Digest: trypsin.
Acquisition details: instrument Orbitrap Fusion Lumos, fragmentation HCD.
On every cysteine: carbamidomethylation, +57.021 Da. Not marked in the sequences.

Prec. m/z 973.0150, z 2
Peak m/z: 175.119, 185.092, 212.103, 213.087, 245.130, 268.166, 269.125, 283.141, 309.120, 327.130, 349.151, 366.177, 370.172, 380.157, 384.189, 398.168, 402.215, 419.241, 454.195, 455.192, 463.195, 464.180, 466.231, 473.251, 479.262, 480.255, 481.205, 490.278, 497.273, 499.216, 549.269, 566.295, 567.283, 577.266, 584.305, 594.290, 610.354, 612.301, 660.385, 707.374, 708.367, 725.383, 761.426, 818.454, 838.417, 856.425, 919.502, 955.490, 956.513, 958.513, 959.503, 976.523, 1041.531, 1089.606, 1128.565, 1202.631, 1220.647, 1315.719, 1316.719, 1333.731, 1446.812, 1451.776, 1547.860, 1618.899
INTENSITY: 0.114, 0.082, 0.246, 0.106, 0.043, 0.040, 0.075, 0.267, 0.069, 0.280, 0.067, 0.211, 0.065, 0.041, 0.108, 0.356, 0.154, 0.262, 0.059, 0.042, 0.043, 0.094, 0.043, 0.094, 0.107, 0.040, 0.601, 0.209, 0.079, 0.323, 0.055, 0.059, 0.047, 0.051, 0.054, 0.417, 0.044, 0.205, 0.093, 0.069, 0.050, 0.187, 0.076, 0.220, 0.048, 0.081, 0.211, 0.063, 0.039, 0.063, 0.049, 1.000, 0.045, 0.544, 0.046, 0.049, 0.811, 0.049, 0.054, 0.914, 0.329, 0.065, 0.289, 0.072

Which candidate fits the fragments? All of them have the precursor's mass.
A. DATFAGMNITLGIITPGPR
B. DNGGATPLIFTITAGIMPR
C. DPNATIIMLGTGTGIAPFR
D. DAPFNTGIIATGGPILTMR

Option C, DPNATIIMLGTGTGIAPFR.

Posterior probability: 99%
Fragment annotation: y1+ at 175.119; a2+ at 185.092; internal PN at 212.103; b2+ at 213.087; internal IM at 245.130; internal PNA at 283.141; b3-H2O+ at 309.120; b3+ at 327.130; a4+ at 370.172; b4-H2O+ at 380.157; internal PNAT at 384.189; b4+ at 398.168; y3-NH3+ at 402.215; y3+ at 419.241; y4-NH3+ at 473.251; y10-NH3++ at 480.255; b5-H2O+ at 481.205; y4+ at 490.278; internal PNATI at 497.273; b5+ at 499.216; a6+ at 584.305; b6-H2O+ at 594.290; internal PNATII at 610.354; b6+ at 612.301; y6+ at 660.385; b7-H2O+ at 707.374; b7+ at 725.383; y7+ at 761.426; y8+ at 818.454; b8-H2O+ at 838.417; b8+ at 856.425; y9+ at 919.502; y10-H2O+ at 958.513; y10-NH3+ at 959.503; y10+ at 976.523; y11+ at 1089.606; y12-H2O+ at 1202.631; y12+ at 1220.647; y13-H2O+ at 1315.719; y13-H2O+ M+1 at 1316.719; y13+ at 1333.731; y14+ at 1446.812; y15+ at 1547.860; y16+ at 1618.899